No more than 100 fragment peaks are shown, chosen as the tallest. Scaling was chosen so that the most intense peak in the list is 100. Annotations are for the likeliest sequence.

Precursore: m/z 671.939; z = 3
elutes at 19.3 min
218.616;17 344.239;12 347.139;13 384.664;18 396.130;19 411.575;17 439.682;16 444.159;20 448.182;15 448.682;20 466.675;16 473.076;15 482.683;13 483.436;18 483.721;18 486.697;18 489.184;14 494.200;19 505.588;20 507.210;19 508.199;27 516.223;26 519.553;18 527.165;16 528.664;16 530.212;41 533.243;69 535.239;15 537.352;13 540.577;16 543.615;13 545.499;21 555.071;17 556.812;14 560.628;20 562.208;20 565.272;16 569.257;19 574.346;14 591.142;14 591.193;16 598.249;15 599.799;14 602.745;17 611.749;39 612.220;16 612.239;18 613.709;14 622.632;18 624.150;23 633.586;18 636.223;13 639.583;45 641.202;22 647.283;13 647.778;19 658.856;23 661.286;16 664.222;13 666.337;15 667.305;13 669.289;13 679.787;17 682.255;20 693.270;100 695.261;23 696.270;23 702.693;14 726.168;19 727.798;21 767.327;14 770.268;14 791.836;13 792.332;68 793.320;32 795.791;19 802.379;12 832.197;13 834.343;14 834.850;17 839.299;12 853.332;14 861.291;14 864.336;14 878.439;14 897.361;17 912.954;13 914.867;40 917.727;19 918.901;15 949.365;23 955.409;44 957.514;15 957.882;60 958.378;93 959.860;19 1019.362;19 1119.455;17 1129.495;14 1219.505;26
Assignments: y4+ at 533.243 | y5+ +C[Carbamidomethyl] at 693.270 | y6+ +V at 792.332 | y7+ +Y at 955.409 | y9+ +TY at 1219.505 | y13++ at 834.343 | y15++ +SC[Carbamidomethyl] at 957.882 | b3+ +VSC[Carbamidomethyl] at 347.139 | b8++ at 448.682 | b9++ +Y at 530.212 | b10++ +Y at 611.749 | b11++ +V at 661.286 | y4-NH3+ at 516.223 | y15-NH3++ at 949.365 | b8-H2O++ at 439.682 | b10-H2O++ at 602.745 | y13++ 13C at 834.850 | y15++ 13C at 958.378
Proposed sequence: VSC[Carbamidomethyl]SHSHTYYVC[Carbamidomethyl]GWDR [99%]
Elemental formula: C86H120N26O27S2 | Calculated monoisotopic mass: 2012.8258 Da | Cleavages seen: 8 of 15 | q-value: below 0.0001

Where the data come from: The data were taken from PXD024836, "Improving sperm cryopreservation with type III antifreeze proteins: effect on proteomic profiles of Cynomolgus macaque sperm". Sample details: organism: Macaca fascicularis; material: sperm. The digesting enzyme was trypsin. Run on timsTOF Pro.